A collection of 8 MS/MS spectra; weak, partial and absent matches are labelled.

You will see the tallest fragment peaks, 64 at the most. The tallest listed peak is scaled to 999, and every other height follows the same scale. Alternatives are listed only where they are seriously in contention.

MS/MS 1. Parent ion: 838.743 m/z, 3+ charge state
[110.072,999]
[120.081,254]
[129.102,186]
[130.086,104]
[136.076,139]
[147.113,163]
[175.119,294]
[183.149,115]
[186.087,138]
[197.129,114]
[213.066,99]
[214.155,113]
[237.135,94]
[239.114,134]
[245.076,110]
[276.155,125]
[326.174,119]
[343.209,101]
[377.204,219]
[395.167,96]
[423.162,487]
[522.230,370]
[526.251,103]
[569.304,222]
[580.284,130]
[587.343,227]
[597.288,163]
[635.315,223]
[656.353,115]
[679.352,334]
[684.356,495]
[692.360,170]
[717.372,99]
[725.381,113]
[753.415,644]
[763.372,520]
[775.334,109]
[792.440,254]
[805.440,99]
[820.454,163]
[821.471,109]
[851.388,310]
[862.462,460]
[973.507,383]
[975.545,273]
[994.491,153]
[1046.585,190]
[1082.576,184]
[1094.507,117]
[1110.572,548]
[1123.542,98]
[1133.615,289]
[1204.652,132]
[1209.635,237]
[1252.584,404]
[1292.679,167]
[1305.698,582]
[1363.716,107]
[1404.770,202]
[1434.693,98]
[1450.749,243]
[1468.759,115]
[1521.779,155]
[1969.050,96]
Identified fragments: 110.07 = imm H, 753.42 = y7-H3PO4, 1252.58 = b11, 679.35 = b6, 851.39 = y7, 792.44 = b7, 587.34 = y5, 377.20 = y3, 129.10 = y1-H2O, 147.11 = y1, 994.49 = b9, 239.11 = b2, 580.28 = b5, 276.16 = y2, 130.09 = y1-NH3, 1123.54 = b10, 237.14 = y4-NH3²⁺
Best candidate: THLNNVLSDEEIANLPS[Phospho]PITEK (98%)
PTMs: phosphorylation on S17
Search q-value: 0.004
Observed mass: 2513.207 Da
Stretches of unproven order: T1-H2, L3-N5, S8-D9, I12-L15, P16-S17, P18-I19

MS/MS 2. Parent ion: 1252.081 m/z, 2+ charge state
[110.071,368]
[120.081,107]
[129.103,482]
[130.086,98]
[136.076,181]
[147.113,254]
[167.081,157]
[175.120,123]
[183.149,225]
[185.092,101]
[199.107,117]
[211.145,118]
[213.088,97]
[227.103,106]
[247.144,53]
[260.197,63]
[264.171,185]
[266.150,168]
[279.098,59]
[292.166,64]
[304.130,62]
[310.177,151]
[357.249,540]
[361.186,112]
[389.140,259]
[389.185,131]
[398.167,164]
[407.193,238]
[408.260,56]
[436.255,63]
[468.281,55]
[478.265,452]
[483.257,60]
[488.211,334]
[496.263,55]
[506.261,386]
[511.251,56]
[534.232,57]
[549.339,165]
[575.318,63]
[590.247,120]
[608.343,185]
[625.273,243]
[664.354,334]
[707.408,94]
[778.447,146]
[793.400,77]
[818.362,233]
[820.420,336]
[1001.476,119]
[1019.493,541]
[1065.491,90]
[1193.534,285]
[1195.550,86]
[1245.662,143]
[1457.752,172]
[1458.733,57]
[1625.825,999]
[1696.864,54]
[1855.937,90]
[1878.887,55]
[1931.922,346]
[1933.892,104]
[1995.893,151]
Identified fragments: 357.25 = y3, 129.10 = y1-H2O, 478.27 = a4, 506.26 = b4, 1931.92 = y17-CH4SO, 147.11 = y1, 407.19 = b3, 264.17 = a2, 136.08 = imm Y, 389.19 = b3-H2O, 590.25 = int. PSFEE, 1001.48 = y9-CH4SO, 120.08 = imm F, 130.09 = y1-NH3, 292.17 = b2, 260.20 = y2, 468.28 = y4-H2O
Best candidate: KYDVPSFEELDIDESTM[Oxidation]EPLK at M+2 (90%)
PTMs: oxidation on M17
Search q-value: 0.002
Protein match: SFRICE_025274 (SFRICE_025274, A0A2H1W0A6)
Observed mass: 2502.147 Da (M+2 peak)
Stretches of unproven order: K1-Y2, P5-E18

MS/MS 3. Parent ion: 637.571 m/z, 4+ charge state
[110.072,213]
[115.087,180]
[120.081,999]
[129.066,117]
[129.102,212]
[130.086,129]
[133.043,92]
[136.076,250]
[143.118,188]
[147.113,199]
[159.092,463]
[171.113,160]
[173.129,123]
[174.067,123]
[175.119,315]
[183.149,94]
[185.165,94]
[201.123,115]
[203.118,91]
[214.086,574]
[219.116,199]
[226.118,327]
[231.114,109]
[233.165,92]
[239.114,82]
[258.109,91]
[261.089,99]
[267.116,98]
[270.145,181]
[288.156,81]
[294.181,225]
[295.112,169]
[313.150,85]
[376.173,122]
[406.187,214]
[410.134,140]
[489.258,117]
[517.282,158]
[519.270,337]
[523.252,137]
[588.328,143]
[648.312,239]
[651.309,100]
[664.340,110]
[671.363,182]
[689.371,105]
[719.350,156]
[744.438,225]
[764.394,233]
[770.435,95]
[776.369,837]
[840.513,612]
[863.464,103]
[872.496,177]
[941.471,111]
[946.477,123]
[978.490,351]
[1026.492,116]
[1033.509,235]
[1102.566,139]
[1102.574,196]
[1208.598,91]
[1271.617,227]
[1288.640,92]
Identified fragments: 776.37 = y7, 159.09 = imm W, 519.27 = y4, 175.12 = y1, 648.31 = y5, 1033.51 = y10, 1271.62 = b11-NH3, 406.19 = y3, 110.07 = imm H, 671.36 = b6-H2O, 719.35 = y6, 588.33 = b5, 1102.57 = b10, 946.48 = y9, 376.17 = b3, 489.26 = b4, 941.47 = b18-NH3²⁺, 689.37 = b6, 770.44 = b7-H2O, 133.04 = imm C(cam), 1288.64 = b11, 258.11 = int. GAE, 313.15 = int. PQS, 239.11 = b2
Best candidate: THHLVTVEQGWPQSGIGAEIC[Carbamidomethyl]AR at M+1 (99%)
PTMs: carbamidomethylation on C21
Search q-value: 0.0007
Observed mass: 2546.255 Da (M+1 peak)
Stretches of unproven order: T1-H2, V7-G10, P12-Q13, G15-I16, C21-A22

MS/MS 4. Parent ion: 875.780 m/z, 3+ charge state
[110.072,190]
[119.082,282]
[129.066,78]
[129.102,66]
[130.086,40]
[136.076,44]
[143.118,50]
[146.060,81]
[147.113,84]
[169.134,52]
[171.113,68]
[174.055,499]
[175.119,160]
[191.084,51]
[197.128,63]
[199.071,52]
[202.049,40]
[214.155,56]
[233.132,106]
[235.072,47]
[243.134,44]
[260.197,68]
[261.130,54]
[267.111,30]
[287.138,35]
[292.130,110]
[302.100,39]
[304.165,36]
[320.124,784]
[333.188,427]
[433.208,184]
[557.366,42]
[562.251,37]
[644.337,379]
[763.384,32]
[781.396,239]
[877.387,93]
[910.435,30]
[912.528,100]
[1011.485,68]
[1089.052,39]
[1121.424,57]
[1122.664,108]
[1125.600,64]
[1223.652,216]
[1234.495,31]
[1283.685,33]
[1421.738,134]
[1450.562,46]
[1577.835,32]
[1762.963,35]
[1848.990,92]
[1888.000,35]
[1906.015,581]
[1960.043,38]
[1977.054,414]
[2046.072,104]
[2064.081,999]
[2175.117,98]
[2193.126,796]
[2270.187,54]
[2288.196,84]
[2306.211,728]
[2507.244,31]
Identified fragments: 2064.08 = y20, 2193.13 = y21, 320.12 = b2, 2306.21 = y22, 1906.02 = y18, 333.19 = y3, 1977.05 = y19, 644.34 = y6, 781.40 = y7, 110.07 = imm H, 433.21 = b3, 175.12 = y1, 1421.74 = y13, 292.13 = a2, 2046.07 = y20-H2O, 2175.12 = y21-H2O, 1848.99 = y17, 2288.20 = y22-H2O, 129.07 = int. AG, 1011.49 = y9, 197.13 = int. PV, 169.13 = int. PV-CO, 243.13 = int. LE, 562.25 = b4, 1888.00 = y18-H2O, 287.14 = int. AGSA, 1577.84 = y14, 763.38 = y7-H2O, 2507.24 = y23-NH3, 910.44 = y8, 267.11 = int. EH
Best candidate: TW[Dioxidation]LESAGSALRPSLLTEHPVDSAR (90%)
PTMs: dioxidation on W2
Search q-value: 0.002
Observed mass: 2624.318 Da
Stretches of unproven order: T1-W2, S8-L10, P12-L15, P19-D21, S22-A23

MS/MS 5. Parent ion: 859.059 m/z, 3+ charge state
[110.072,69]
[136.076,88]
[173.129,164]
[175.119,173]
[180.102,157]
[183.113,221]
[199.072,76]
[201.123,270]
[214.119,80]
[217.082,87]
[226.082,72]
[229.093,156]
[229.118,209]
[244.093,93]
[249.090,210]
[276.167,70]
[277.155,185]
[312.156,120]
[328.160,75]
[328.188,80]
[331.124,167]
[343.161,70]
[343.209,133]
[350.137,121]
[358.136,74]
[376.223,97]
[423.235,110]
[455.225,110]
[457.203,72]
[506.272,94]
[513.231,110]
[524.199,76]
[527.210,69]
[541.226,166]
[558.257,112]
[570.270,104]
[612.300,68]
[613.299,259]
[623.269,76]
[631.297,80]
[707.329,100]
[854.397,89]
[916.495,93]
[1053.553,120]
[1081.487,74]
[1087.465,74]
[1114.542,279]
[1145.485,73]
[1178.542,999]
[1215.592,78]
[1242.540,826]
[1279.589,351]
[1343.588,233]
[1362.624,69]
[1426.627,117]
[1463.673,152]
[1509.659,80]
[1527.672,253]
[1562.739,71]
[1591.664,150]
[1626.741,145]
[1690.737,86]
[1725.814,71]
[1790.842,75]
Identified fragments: 1242.54 = y10, 201.12 = b2, 1527.67 = y13-CH4SO, 1343.59 = y11, 183.11 = b2-H2O, 175.12 = y1, 331.12 = int. SEN, 541.23 = b5-NH3, 173.13 = a2, 1591.66 = y13, 1626.74 = y14-CH4SO, 350.14 = int. TM[Oxidation]T, 312.16 = b3-H2O, 1426.63 = y12-CH4SO, 558.26 = b5, 423.24 = y3, 1690.74 = y14, 328.19 = int. VEV, 328.16 = int. NNV, 358.14 = int. ENN, 1145.49 = y9, 457.20 = int. ENNV, 1725.81 = y15-CH4SO, 343.16 = int. NVE, 276.17 = y2, 110.07 = imm H
Best candidate: LSENNVEVVTM[Oxidation]TPGSM[Dioxidation]FHMFTR (20%) / LSENNVEVVTM[Oxidation]TPGSMFHM[Dioxidation]FTR (15%)
Observed mass: 2574.155 Da

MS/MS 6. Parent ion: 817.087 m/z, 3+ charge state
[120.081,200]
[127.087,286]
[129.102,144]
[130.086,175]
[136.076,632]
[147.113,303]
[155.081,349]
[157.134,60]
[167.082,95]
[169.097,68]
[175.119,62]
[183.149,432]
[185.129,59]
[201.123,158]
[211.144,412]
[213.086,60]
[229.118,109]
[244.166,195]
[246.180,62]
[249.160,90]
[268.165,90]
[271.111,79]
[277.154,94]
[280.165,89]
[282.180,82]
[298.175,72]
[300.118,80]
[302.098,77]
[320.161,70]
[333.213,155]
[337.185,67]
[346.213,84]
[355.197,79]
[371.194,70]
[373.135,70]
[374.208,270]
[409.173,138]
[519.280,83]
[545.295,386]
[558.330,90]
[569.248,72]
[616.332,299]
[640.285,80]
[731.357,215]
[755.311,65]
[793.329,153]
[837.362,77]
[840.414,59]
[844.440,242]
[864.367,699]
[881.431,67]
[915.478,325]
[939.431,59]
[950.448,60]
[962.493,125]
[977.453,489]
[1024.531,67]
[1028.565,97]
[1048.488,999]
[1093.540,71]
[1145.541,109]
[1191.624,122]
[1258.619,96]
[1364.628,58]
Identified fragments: 1048.49 = b11, 864.37 = b9, 136.08 = imm Y, 977.45 = b10, 183.15 = int. PL-CO, 211.14 = int. PL, 545.30 = y5, 155.08 = b2, 915.48 = y9, 147.11 = y1, 616.33 = y6, 127.09 = a2, 374.21 = int. PLY, 844.44 = y8, 731.36 = y7, 130.09 = y1-NH3, 201.12 = int. LS, 333.21 = y3, 793.33 = b8, 129.10 = y1-H2O, 1191.62 = y11, 229.12 = int. LD, 1145.54 = b12, 1028.57 = y10, 1258.62 = b13, 277.15 = int. LY, 249.16 = int. LY-CO, 268.17 = b3, 558.33 = int. PLYLA, 280.17 = int. PLS-H2O, 282.18 = int. IAP, 300.12 = int. PDS, 355.20 = b4, 298.18 = int. PLS, 371.19 = int. EGAI, 169.10 = int. AP, 337.19 = b4-H2O, 246.18 = y2, 213.09 = int. PD, 157.13 = int. AI-CO, 185.13 = int. AI
Best candidate: GPLSIDEGAIAPLYLALDAPDSVK with an aluminium ion in place of three protons (+23.958 Da) (unlocalised) (90%)
Observed mass: 2448.239 Da

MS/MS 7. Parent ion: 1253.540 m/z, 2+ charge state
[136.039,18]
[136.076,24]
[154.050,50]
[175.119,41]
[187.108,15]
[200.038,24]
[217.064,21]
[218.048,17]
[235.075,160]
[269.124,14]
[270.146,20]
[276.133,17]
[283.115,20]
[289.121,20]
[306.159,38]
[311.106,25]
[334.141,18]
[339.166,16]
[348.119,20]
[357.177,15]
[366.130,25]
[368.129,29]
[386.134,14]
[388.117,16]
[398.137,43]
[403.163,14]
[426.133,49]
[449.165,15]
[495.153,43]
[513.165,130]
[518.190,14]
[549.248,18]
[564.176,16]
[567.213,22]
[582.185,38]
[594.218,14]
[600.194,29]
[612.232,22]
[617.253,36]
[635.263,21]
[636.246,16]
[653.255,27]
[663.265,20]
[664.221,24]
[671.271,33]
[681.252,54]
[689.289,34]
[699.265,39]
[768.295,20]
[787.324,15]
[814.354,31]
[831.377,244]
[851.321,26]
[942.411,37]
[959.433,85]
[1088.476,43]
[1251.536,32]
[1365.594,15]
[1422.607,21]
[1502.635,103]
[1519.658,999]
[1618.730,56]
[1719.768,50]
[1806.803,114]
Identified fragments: 1519.66 = y13, 831.38 = y7, 235.08 = b2, 513.17 = b4, 1806.80 = y16, 1502.64 = y13-NH3, 959.43 = y8, 1618.73 = y14, 681.25 = b6-H2O, 1719.77 = y15, 426.13 = int. M[Oxidation]YD, 1088.48 = y9, 398.14 = b3, 495.15 = b4-H2O, 175.12 = y1, 699.27 = b6, 582.19 = b5-H2O, 306.16 = y2, 942.41 = y8-NH3, 689.29 = int. PGNYEQ, 671.27 = a6, 1251.54 = y10, 814.35 = y7-NH3, 600.19 = b5, 311.11 = int. M[Oxidation]Y, 366.13 = int. YDS, 136.08 = imm Y, 1422.61 = y12, 217.06 = b2-H2O, 635.26 = b6-CH4SO, 348.12 = int. YDS-H2O, 549.25 = y4, 334.14 = b3-CH4SO, 1365.59 = y11, 449.17 = b4-CH4SO, 187.11 = int. SV, 269.12 = int. PGN
Best candidate: SM[Oxidation]YDSVSTVPGNYEQPANNEMR at M+1 (99%)
PTMs: oxidation on M2
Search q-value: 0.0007
Protein match: SFRICE_020470 (LOC118262469, A0A2H1W7U5)
Observed mass: 2505.065 Da (M+1 peak)
Stretches of unproven order: S1-M2, P16-N18, N19-E20

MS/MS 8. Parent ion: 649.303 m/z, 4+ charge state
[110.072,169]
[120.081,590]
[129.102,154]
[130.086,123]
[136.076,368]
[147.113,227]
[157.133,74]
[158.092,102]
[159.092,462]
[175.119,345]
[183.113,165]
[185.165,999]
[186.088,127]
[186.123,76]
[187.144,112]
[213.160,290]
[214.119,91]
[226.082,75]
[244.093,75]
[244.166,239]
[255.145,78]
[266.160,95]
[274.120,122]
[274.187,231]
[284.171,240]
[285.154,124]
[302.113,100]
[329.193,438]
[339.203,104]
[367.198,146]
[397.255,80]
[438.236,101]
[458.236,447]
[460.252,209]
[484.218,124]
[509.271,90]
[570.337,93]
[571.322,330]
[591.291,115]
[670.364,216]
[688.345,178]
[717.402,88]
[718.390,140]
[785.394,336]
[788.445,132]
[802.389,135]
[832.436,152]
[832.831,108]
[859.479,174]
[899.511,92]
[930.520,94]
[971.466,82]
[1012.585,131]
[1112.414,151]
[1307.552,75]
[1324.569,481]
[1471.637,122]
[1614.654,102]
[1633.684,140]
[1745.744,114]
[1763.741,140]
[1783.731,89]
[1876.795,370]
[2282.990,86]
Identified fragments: 185.17 = a2, 120.08 = imm F, 1324.57 = b12, 458.24 = y4, 329.19 = y3, 1876.80 = b16, 136.08 = imm Y, 175.12 = y1, 571.32 = y5, 213.16 = b2, 832.44 = y7, 718.39 = y6, 186.09 = int. GQ, 1471.64 = b13, 1745.74 = b15-NH3, 158.09 = y1-NH3, 255.15 = y2-NH3, 1307.55 = b12-NH3
Best candidate: LVTSGQLQTENDFYQNFIEGPR with a potassium ion in place of a proton (+37.956 Da) (unlocalised) (40%)
Observed mass: 2593.183 Da

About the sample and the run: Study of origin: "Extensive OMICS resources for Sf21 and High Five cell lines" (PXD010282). The study's record names Spodoptera frugiperda and Trichoplusia ni. The digestion used trypsin. The peak lists were processed by MaxQuant, which moves fragments of known charge to their 1+ m/z.